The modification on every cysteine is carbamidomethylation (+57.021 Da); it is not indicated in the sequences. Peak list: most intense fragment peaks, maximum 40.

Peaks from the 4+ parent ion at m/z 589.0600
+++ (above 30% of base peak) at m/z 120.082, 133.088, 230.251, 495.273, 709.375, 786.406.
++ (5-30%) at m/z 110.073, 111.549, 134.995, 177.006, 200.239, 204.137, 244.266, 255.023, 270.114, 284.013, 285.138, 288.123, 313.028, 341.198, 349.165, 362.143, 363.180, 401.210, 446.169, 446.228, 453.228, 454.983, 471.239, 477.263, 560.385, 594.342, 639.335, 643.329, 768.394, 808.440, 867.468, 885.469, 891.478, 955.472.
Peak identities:
110.073: imm(H)
120.082: imm(F)
204.137: y2
270.114: internal ATD-18
285.138: b2
288.123: internal ATD
341.198: y3
349.165: internal PGHG
362.143: internal M(+15.99)VD
401.210: internal LATD
453.228: b4-18
471.239: b4
495.273: y5
594.342: y6
639.335: b6
643.329: b12(2+)
709.375: y7
768.394: b7-18
786.406: b7
808.440: y8
867.468: b8-18
885.469: b8
891.478: y9-64
955.472: y9
Possible peptides:
* FHSVPAFVLATDLM(+15.99)VDVPGHGK | almost certain, 99%
Molecular formula: C108H165N27O30S | Calculated mass: 2352.1936 Da | Mass error: +7.3 ppm | From protein: Trans-3-hydroxy-L-proline dehydratase (L3HYPDH, Q96EM0) | Residues: 159-180 | Organism: Homo sapiens | Precursor neutral mass: 2352.211 Da | Order not fixed by the main ion series: F1-H2, S3-V4, P5-A6, L9-D12, P18-G19, G21-K22

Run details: Taxonomy: Homo sapiens. The proteins were cleaved with trypsin. Which fragmentation method? HCD.